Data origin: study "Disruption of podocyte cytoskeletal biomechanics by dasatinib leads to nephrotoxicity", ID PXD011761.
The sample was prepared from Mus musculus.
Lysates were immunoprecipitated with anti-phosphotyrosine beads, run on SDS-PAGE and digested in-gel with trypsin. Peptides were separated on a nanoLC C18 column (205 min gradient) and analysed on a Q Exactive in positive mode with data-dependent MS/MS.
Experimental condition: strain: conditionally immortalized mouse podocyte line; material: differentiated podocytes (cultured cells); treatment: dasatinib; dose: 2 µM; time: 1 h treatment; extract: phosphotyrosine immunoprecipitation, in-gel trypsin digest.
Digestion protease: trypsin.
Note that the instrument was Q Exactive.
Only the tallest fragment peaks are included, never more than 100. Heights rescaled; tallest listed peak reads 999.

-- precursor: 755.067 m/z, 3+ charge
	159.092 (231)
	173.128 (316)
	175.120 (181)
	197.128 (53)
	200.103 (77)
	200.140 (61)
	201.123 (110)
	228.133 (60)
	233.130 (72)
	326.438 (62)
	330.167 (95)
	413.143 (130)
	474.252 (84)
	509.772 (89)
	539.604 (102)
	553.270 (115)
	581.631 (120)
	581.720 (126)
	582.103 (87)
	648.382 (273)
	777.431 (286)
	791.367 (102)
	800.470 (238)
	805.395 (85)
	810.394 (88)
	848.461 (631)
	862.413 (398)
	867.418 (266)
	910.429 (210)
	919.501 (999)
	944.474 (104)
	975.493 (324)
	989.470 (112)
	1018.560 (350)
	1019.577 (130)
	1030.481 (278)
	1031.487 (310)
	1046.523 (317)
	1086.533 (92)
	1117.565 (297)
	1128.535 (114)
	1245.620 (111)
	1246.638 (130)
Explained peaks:
ion	m/z
y1+ +R	175.120
y5+	648.382
y6+ +E	777.431
y7+ +A	848.461
y8+ +A	919.501
y9+ +V	1018.560
b6+	791.367
b7+ +A	862.413
b8+ +L	975.493
b9+ +A	1046.523
b10+ +A	1117.565
b11+ +Q	1245.620
b5-NH3++	330.167
int AQ	200.103
int QV-CO	200.140
int QV	228.133
Putative peptide: LENRYDALAAQVAAEVQFVR (firm, 99%)
PTMs: none; Explained intensity: 54%; Bonds covered: 11 of 19; Protein: Death-associated protein kinase 3 (Dapk3, O54784); Precursor neutral mass: 2262.179 Da; Order not fixed by the main ion series: L1-D6, V16-V19